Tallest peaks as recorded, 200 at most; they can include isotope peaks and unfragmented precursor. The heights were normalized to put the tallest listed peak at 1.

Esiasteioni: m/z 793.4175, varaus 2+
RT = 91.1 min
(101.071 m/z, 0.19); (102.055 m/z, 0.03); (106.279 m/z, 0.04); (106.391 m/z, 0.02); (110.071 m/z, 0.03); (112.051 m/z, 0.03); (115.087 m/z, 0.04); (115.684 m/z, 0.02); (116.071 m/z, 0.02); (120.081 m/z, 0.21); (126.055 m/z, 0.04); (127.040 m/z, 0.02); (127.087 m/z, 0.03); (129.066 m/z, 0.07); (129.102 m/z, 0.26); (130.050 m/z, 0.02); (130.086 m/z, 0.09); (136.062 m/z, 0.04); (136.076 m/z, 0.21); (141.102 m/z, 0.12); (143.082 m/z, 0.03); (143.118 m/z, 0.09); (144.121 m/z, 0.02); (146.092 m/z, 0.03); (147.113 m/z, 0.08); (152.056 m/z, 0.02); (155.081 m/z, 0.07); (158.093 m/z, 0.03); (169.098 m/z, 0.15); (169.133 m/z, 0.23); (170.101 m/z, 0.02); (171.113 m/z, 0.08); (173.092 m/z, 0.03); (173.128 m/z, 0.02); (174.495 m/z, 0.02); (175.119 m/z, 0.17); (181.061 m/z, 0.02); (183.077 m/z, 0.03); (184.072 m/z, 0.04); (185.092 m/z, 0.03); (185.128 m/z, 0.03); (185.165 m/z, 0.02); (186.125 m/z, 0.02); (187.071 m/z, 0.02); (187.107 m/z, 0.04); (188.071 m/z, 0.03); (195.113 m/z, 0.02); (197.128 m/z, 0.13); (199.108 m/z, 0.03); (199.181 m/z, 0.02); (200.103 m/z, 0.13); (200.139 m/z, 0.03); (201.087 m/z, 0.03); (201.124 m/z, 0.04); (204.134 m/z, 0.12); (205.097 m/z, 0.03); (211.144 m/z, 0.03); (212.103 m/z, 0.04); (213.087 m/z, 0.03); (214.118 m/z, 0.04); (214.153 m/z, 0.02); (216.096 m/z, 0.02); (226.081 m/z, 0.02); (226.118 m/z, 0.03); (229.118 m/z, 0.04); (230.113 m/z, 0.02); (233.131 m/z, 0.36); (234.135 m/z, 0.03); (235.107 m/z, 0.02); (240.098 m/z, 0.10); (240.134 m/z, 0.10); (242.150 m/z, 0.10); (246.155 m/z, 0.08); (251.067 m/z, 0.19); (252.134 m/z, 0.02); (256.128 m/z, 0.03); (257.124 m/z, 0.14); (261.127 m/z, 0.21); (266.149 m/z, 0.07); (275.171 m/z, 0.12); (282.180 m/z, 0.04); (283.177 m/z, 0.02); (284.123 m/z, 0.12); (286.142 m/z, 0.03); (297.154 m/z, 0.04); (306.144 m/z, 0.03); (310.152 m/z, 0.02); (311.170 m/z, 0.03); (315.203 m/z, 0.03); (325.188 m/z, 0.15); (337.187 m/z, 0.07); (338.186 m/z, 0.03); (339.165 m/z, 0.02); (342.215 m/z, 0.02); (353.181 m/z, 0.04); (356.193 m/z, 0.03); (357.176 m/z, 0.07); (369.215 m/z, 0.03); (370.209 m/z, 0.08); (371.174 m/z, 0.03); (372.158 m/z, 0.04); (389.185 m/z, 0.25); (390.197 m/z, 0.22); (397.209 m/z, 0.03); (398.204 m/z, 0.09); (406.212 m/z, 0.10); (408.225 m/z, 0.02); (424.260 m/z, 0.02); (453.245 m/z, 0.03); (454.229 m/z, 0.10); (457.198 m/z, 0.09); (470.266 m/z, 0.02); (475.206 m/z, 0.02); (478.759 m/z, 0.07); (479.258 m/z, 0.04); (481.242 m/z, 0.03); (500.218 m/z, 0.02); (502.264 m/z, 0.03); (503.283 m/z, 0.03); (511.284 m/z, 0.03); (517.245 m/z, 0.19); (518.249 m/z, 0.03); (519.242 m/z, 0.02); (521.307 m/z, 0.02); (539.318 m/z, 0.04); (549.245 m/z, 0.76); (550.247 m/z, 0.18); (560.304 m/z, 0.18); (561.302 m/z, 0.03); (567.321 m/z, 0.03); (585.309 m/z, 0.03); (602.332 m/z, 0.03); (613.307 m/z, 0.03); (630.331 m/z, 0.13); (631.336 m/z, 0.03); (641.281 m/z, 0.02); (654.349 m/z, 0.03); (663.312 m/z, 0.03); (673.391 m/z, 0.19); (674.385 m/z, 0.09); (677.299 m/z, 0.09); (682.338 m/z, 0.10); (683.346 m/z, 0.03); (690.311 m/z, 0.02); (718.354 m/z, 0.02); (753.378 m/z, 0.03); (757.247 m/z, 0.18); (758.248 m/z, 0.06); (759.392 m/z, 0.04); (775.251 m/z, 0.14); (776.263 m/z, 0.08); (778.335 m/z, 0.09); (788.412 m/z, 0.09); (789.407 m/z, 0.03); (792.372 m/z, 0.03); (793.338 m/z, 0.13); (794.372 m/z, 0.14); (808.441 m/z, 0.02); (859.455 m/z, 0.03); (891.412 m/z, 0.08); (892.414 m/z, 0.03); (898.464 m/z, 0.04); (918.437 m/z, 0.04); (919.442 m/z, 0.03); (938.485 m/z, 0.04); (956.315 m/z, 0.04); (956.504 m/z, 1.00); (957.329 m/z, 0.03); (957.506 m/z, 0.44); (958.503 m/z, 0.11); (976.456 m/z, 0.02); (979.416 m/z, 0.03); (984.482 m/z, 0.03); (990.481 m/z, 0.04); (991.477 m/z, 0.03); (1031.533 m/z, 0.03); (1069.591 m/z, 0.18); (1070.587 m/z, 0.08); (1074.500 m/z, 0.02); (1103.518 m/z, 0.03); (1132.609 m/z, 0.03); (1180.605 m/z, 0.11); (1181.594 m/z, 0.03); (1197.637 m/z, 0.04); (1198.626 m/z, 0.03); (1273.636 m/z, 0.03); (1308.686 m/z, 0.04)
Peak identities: 101.071 = immonium Q, 129.102 = y1-H2O, 130.086 = y1-NH3, 147.113 = y1, 186.125 = y2-H2O, 187.107 = y2-NH3, 197.128 = b2-CH4SO, 204.134 = y2, 233.131 = a2, 234.135 = a2+i, 261.127 = b2, 275.171 = y3, 282.180 = internal LPA, 284.123 = internal PAD, 286.142 = internal DLG, 325.188 = b3-CH4SO, 357.176 = internal ADLG, 370.209 = internal LQQ, 371.174 = b3-H2O, 372.158 = b3-NH3, 389.185 = b3, 390.197 = y4, 397.209 = internal LPAD, 453.245 = b4-CH4SO, 454.229 = internal PADLG, 478.759 = y10^2, 479.258 = y10^2+i, 500.218 = b4-NH3, 503.283 = y5, 517.245 = b4, 518.249 = b4+i, 560.304 = y6, 561.302 = y6+i, 602.332 = a5, 613.307 = b5-NH3, 630.331 = b5, 631.336 = b5+i, 654.349 = y13-H2O^2, 673.391 = y7, 788.412 = y8, 859.455 = y9, 938.485 = y10-H2O, 956.504 = y10, 957.506 = y10+i, 958.503 = y10+2i, 1069.591 = y11, 1070.587 = y11+i, 1180.605 = y12-NH3, 1197.637 = y12, 1308.686 = y13-NH3
Possible identities:
#1 M[+15.9949]LQQLPADLGIDAGK [near certain, 99%]
Modified residues: oxidation on M1 | Formula: C68H116N18O23S | Monoisotopic mass: 1584.8181 Da | Share of listed intensity explained: 44% | Backbone bonds with an ion: 13 of 14 | Organism: Chlorella vulgaris | Precursor neutral mass: 1584.820 Da | Order taken from the database: M1-L2

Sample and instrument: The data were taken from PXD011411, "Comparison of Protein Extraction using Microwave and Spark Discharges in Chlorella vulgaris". Sample: Chlorella vulgaris. Conditions of this sample: material: whole cells; treatment: spark discharge; extract: pellet; time: directly processed. Cleaved with trypsin. Peptides were fragmented with HCD and the spectra were recorded on Q Exactive.